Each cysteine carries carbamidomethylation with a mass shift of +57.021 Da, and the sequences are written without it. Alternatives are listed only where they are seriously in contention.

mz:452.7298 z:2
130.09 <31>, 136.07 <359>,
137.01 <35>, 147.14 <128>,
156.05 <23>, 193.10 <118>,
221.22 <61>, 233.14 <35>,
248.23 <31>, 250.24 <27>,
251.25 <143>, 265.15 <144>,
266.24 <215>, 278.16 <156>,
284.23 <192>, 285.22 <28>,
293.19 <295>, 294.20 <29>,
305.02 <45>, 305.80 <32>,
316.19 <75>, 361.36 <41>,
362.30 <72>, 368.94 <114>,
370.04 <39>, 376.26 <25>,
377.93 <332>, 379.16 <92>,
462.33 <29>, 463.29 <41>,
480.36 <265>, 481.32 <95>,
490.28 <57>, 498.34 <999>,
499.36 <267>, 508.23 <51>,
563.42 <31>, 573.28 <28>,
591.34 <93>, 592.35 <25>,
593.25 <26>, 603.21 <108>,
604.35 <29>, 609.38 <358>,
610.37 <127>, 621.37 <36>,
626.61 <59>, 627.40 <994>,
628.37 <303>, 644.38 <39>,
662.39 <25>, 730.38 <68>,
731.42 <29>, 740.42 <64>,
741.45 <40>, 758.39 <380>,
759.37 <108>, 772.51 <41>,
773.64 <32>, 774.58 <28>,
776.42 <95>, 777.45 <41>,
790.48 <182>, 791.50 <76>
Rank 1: GGYETLHK [99%]
Mods: none
Molecular formula: C40H61N11O13
Theoretical neutral mass: 903.4450 Da
Precursor error: +0.0 ppm
Observed mass: 903.445 Da
Marked peaks:
147.14 → y1
284.23 → y2
498.34 → y4
627.40 → y5
790.48 → y6
278.16 → b3
508.23 → b5
621.37 → b6
758.39 → b7
130.09 → y1-NH3
266.24 → y2-H2O
480.36 → y4-H2O
772.51 → y6-H2O
490.28 → b5-H2O
740.42 → b7-H2O
730.38 → a7
136.07 → immonium Y
499.36 → y4 iso1
628.37 → y5 iso1
741.45 → b7-H2O iso1
759.37 → b7 iso1
791.50 → y6 iso1

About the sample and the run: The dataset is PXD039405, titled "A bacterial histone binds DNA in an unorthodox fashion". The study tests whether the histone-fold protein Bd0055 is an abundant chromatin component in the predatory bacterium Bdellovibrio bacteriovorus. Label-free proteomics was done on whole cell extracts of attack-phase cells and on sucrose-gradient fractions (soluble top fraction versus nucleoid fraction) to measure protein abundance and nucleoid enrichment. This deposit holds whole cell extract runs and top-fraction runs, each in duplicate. The sample: organism: Bdellovibrio bacteriovorus; material: cells; extract: sucrose gradient top fraction (soluble cytosolic proteins); method: LTQ Orbitrap Velos, CID, 120 min stepped gradient. Enzyme used for proteolysis: trypsin. Fragmentation: CID. Fragment m/z values are accurate only to about 0.5.